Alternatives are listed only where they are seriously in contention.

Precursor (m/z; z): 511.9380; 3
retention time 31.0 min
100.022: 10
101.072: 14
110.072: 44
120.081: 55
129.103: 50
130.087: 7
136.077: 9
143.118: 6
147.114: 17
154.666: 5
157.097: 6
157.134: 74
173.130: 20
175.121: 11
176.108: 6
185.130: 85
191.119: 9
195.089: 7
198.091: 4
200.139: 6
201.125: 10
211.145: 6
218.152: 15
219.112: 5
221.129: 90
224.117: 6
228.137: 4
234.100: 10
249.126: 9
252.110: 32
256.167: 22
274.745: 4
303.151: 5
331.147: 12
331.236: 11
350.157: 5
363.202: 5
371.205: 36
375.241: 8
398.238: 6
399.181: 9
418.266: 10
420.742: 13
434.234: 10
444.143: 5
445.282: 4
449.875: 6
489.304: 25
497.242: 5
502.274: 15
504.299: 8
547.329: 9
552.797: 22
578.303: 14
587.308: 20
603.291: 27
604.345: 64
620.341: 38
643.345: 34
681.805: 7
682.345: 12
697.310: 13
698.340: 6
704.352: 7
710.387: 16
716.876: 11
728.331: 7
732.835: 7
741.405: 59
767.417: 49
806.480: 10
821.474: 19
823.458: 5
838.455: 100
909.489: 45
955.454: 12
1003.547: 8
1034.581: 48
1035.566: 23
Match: TFGGHPMTFLNIAK
Chance of being right: 0.99
Modifications: none
Formula: C71H108N18O18S
Calculated mass: 1532.7810 Da
Precursor error: +7.3 ppm
Backbone bonds with an ion: 8 of 13
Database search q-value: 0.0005
Neutral mass: 1532.792 Da
Annotation: 221.129 [a2], 120.081 [F immonium], 129.103 [y1-18], 1034.581 [y9], 110.072 [H immonium], 643.345 [y12^2], 252.110 [GGH internal], 147.114 [y1], 218.152 [y2], 331.236 [y3], 716.876 [y13^2], 201.125 [y2-17], 806.480 [y7], 399.181 [FGGH internal], 249.126 [b2], 130.087 [y1-17], 728.331 [b7], 704.352 [PMTFLN internal], 200.139 [y2-18], 445.282 [y4]
Looks chimeric with: LAAFMASLAK (2+), giving 185.130 [b2], 256.167 [b3], 489.304 [y5], 767.417 [y7], 838.455 [y8], 909.489 [y9]

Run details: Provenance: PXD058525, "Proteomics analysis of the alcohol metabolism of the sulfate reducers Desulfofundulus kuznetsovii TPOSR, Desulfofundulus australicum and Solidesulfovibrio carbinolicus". Sample conditions: material: cells; genotype: wild type; treatment: electron donor: methanol; dose: 20 mM; medium: sulfate basal medium with cobalt and vitamin B12; time: mid-exponential phase. The proteins were cleaved with trypsin. The spectra come from Orbitrap Exploris 480, and fragmentation was by HCD.